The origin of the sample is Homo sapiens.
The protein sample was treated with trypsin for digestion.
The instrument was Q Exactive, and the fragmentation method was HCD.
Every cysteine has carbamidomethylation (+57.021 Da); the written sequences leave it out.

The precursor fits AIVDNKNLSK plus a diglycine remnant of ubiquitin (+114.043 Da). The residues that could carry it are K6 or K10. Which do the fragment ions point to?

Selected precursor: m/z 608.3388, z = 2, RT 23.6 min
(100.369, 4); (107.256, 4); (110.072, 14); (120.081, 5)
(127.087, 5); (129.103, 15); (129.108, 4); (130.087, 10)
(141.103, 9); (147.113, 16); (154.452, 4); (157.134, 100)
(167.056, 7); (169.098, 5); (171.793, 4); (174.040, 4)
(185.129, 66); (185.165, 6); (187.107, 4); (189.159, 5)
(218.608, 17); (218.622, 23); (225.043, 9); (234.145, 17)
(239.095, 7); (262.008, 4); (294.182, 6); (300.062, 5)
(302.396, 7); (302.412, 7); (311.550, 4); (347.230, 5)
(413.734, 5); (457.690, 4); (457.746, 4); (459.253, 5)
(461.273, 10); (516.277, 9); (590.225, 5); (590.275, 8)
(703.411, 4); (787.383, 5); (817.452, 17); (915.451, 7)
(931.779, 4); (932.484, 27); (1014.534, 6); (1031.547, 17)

There is a fit between y1 at 147.113, y2 at 234.145 and y3 at 347.230 and K6, and none between y1 at 147.113, y2 at 234.145 and y3 at 347.230 and K10. The peptide is AIVDNK(gg)NLSK, with the modification on K6.

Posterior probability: 0.99
Ions assigned:
| m/z | ion |
|---|---|
| 147.113 | y1 |
| 234.145 | y2 |
| 347.230 | y3 |
| 461.273 | y4 |
| 703.411 | y5 |
| 817.452 | y6 |
| 932.484 | y7 |
| 1031.547 | y8 |
| 516.277 | y8^2+ |
| 185.129 | b2 |
| 129.103 | y1-H2O |
| 130.087 | y1-NH3 |
| 915.451 | y7-NH3 |
| 1014.534 | y8-NH3 |
| 157.134 | a2 |